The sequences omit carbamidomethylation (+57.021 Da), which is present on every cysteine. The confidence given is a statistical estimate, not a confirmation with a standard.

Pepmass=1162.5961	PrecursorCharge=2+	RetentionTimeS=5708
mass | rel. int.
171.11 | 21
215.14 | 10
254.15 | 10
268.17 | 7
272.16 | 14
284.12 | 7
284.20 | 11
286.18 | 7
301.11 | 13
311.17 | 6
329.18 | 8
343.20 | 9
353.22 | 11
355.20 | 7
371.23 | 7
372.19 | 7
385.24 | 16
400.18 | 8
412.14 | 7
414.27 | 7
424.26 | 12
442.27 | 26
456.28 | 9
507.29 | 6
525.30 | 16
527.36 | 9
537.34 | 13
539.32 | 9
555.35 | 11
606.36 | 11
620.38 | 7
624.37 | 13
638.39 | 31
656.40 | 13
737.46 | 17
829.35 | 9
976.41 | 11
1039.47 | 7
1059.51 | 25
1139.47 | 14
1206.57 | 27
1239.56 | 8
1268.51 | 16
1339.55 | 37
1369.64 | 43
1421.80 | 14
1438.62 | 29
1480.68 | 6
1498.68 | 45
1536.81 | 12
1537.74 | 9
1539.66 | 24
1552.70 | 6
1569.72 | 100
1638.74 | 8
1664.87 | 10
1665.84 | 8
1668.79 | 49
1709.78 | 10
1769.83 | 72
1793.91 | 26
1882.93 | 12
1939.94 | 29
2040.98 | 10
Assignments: y9 = 1059.51, y10 +F = 1206.57, y11 +Y = 1369.64, y12 +E = 1498.68, y13 +A = 1569.72, y14 +V = 1668.79, y15 +T = 1769.83, y16 +L = 1882.93, y17 +G = 1939.94, y18 +T = 2040.98, b2 +VA = 171.11, b3 +L = 284.20, b4 +T = 385.24, b5 +G = 442.27, b6 +L = 555.35, b7 +T = 656.40, b14 = 1536.81, b15 +Q = 1664.87, b16 +E = 1793.91, y12-18 = 1480.68, y13-17 = 1552.70, b5-18 = 424.26, b6-18 = 537.34, b7-18 = 638.39, b8-18 = 737.46, a5 = 414.27, a6 = 527.36, internal-LT = 215.14, internal-LTG-18 = 254.15, internal-ALT-18 = 268.17, internal-LTG = 272.16, internal-ALT = 286.18, internal-GQD = 301.11, internal-ALTG = 343.20, internal-GLTV = 371.23, internal-GQDV = 400.18
First choice: VALTGLTVAEYFRDQEGQDVL (99%)
Modifications: none | Matched intensity: 69% | Backbone bonds with an ion: 14 of 20 | Measured neutral mass: 2323.178 Da | Residues whose order the peaks leave open: V1-A2, R13-D14, G17-L21

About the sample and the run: Species: Homo sapiens. Recorded for this sample: material: lung tissue; clinical group: adjacent non-malignant lung tissue; method: nanoLC-MS/MS, Q Exactive Plus, data-dependent, label-free. Ion dissociation was performed by HCD.